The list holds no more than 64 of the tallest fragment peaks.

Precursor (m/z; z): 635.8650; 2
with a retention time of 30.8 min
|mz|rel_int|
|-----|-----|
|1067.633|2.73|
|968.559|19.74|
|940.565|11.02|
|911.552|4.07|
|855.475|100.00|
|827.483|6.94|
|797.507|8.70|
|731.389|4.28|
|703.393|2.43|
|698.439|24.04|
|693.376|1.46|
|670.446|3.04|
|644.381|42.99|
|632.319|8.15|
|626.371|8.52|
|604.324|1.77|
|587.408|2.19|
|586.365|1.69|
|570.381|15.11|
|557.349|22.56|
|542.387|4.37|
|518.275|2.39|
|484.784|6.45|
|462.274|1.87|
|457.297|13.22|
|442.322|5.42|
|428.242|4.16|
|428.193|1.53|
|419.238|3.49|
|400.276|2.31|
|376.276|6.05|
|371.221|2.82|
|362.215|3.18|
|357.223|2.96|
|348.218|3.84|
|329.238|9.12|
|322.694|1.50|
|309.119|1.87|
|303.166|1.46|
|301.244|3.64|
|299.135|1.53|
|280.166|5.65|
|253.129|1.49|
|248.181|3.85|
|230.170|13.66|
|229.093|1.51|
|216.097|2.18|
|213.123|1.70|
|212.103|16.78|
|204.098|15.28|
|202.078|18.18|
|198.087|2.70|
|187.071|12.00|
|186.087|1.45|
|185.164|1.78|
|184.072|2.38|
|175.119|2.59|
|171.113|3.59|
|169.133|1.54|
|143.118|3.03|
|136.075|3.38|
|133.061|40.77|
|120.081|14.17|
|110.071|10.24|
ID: (tmt)-VIDSPNIVAN [very high]
Formula: C53[13C]4H96N13[15N]O18; Monoisotopic mass: 1269.7132 Da; Mass error: +1.8 ppm; Backbone bonds with an ion: 8 of 9; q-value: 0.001; Precursor neutral mass: 1269.715 Da; Residues whose order the peaks leave open: P5-N6
Ion assignments: y1+ (133.061) | internal VA-CO (143.118) | internal VA (171.113) | y2-H2O+ (186.087) | y2-NH3+ (187.071) | y2+ (204.098) | internal PN (212.103) | cleaved tag (230.170) | internal SPN (299.135) | a1+ (301.244) | y3+ (303.166) | b1+ (329.238) | b2+ (442.322) | b3+ (557.349) | b4-H2O+ (626.371) | b4+ (644.381) | a6+ (827.483) | b6+ (855.475) | a7+ (940.565) | b7+ (968.559) | b8+ (1067.633)

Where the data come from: The sample was sourced from Chryseobacterium sp. P567. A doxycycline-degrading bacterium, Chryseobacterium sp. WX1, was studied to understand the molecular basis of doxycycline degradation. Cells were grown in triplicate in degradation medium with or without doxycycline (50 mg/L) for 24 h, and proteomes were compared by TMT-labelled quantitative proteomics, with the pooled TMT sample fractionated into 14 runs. Sample conditions: strain: WX1; material: cells; time: 24 h; medium: doxycycline degradation medium. Enzymatic digestion was performed using trypsin. Mass spectrometer Orbitrap Exploris 480, fragmentation HCD.